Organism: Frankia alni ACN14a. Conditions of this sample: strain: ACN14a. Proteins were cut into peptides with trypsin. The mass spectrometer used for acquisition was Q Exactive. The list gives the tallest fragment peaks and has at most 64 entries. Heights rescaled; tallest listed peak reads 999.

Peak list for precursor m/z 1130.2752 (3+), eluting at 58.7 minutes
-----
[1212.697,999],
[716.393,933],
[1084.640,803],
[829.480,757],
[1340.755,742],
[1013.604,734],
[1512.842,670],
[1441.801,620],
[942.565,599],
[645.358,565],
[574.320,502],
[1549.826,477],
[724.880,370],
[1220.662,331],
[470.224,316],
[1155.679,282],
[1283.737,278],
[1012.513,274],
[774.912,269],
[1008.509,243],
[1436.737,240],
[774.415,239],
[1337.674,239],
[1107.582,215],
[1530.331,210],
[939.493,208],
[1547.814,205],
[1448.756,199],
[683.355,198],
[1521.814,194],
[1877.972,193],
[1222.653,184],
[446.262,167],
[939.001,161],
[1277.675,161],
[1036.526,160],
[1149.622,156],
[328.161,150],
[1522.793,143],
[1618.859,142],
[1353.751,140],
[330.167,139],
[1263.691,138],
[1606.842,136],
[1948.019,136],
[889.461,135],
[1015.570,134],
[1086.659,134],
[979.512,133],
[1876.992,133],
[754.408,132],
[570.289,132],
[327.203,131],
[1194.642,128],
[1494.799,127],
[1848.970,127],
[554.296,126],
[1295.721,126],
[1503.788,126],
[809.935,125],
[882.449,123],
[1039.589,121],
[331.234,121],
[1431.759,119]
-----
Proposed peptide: TDIPTGVDGRPLDVIGGNVATGAGAAALIAAGADAIK 99%
PTMs: none
Molecular formula: C146H246N42O50
Theoretical neutral mass: 3387.7998 Da
Precursor error: +1.2 ppm
Explained intensity: 69%
Taxon: Frankia alni
Measured neutral mass: 3387.804 Da
Order taken from the database: T1-I3, P4-D8, G9-R10, P11-L12, G17-N18, G32-A33, A35-K37
Marked peaks:
331.234,y3
446.262,y4
574.320,y6
645.358,y7
716.393,y8
829.480,y9
942.565,y10
1013.604,y11
1084.640,y12
1155.679,y13
1212.697,y14
1283.737,y15
1340.755,y16
1441.801,y17
1512.842,y18
1295.721,y29^2
1530.331,y34^2
330.167,b3
1012.513,b10
1222.653,b12
1337.674,b13
1436.737,b14
1549.826,b15
1606.842,b16
889.461,b18^2
1876.992,b19
939.001,b19^2
1948.019,b20
1521.814,y34-NH3^2
327.203,VIGG internal
328.161,GGNV internal
470.224,PTGVD internal